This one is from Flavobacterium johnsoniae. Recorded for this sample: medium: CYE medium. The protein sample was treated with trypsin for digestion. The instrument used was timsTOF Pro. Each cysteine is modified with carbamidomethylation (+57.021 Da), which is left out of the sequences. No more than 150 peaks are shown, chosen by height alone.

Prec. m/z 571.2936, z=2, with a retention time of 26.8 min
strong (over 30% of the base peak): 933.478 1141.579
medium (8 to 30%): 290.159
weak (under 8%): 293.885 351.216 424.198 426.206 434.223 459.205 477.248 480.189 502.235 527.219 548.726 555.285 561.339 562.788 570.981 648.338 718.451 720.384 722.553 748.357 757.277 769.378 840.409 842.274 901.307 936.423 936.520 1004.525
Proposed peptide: HAVDAITAGMR
Confidence: fairly high
Could also be: none
Calculated mass: 1140.5710 Da
Residues the ladder does not order: V3-A5, I6-T7, A8-R11
Fragment matches: b3-18 290.159, y4 434.223, prec-17^2 562.788, y6 648.338, y9 933.478, y10 1004.525, prec 1141.579